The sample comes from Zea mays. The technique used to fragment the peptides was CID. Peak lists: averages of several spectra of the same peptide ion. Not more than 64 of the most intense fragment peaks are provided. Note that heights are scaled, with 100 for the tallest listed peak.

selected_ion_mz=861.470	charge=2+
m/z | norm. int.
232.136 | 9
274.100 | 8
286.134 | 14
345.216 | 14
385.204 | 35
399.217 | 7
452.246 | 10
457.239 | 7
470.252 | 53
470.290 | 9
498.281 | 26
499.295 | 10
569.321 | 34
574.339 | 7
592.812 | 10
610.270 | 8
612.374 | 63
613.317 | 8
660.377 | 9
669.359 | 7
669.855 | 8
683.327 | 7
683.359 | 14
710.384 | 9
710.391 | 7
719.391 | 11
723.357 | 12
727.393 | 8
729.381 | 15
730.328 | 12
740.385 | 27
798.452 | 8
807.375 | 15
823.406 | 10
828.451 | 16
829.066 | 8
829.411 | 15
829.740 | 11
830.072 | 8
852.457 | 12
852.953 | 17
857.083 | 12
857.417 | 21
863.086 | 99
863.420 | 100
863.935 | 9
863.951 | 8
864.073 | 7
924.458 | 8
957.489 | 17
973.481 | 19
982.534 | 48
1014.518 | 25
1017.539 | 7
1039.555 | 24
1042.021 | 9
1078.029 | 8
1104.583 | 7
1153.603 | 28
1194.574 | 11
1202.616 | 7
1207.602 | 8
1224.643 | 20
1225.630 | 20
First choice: DAVVLANGPSWPVALGR - 99%
Theoretical neutral mass: 1720.9261 Da
Bond coverage: 11 of 16
Fragment annotation: 612.374 = y6, 982.534 = y9, 385.204 = b4, 569.321 = b6, 1153.603 = y11, 740.385 = b8, 498.281 = b5, 1039.555 = y10, 1224.643 = y12, 1225.630 = y12 M+1, 852.953 = p-NH3²⁺, 345.216 = y3, 683.359 = b7, 286.134 = b3, 852.457 = p-H2O²⁺, 723.357 = b8-NH3, 232.136 = y2, 470.290 = a5, 669.855 = y13²⁺ M+1, 924.458 = b10, 798.452 = y7, 1207.602 = b12, 399.217 = y4-NH3, 710.391 = y14-NH3²⁺, 669.359 = y13²⁺